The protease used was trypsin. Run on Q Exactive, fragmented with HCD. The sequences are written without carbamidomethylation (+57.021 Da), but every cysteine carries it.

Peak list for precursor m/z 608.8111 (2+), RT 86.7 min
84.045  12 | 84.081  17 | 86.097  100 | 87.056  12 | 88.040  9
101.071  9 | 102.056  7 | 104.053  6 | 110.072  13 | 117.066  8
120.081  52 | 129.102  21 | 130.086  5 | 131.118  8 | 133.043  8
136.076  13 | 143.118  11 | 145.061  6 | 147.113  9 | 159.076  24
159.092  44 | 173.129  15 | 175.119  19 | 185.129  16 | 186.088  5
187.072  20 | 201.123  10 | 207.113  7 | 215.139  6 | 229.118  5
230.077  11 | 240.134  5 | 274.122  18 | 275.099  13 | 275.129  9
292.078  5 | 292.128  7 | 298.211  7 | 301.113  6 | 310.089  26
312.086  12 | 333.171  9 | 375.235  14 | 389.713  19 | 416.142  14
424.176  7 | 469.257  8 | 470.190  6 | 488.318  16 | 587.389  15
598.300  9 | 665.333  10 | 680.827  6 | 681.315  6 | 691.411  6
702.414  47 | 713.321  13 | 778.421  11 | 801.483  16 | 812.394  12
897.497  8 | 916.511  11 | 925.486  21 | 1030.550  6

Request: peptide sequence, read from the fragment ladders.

Charge 2+ and m/z 608.8111 put the neutral mass of the precursor at 1215.608 Da.

In the y series, reading runs from the C-terminus and begins at water plus a proton (19.018):
y1 175.119: +156.101 = R
y3 375.235: +200.116 = maybe L/I + S, or T + V; order not shown
y4 488.318: +113.083 = L/I
y5 587.389: +99.071 = V
y6 702.414: +115.025 = D
y7 801.483: +99.069 = V
y8 916.511: +115.028 = D
y9 1030.550: +114.039 = N
Taking the last y ion from MH+ leaves 186.06 = maybe W, or A + D, or E + G; order not shown

We read the b series from the N-terminus, starting from a proton (1.007):
b? 187.072: +186.065 = maybe W, or A + D, or E + G; order not shown
b? 301.113: +114.041 = N
b? 416.142: +115.029 = D

The steps fix {186.065}NDVDVL{200.116}R, where a mass stands for residues that they leave open. L = Leu or Ile.

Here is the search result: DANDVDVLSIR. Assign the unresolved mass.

186.065 = DA (calculated 186.064)
200.116 = SI (calculated 200.116)
The peptide's calculated mass is 1215.610 Da.

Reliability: 99%
Assignments: 86.097 L/I immonium; 87.056 N immonium; 88.040 a1; 159.076 a2; 175.119 y1; 187.072 b2; 301.113 b3; 375.235 y3; 416.142 b4; 488.318 y4; 587.389 y5; 702.414 y6; 801.483 y7; 916.511 y8; 1030.550 y9